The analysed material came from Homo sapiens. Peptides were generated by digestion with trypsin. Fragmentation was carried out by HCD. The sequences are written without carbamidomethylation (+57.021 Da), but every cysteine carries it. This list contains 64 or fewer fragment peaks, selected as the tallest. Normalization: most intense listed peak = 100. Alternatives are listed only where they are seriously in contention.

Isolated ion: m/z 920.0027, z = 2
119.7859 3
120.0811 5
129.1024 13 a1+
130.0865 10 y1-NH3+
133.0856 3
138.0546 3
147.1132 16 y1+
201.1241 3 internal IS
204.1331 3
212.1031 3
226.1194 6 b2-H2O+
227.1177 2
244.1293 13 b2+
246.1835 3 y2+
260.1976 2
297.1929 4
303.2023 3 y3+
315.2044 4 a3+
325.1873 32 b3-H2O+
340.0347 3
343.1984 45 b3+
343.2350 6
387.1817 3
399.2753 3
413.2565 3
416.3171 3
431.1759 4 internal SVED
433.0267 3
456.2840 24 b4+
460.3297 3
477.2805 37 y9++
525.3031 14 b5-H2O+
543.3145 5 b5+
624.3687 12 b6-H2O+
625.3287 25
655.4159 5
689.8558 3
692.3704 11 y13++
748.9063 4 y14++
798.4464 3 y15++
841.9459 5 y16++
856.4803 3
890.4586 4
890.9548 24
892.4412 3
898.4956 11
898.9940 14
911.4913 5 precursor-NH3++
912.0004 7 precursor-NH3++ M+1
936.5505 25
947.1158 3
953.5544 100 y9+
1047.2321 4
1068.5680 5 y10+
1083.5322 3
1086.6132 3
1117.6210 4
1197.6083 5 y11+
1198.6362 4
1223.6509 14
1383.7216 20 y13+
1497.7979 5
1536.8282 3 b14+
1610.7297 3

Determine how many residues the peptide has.
17 residues.

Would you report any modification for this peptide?
Yes, specifically carbamylation on the N-terminus.

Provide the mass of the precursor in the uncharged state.
The expression (m/z − 1.00728) × 2 evaluates to 1837.991 Da.

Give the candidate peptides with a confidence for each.
#1 (+43.01)-LSVISVEDPPQRTAGVK (prob. 0.99)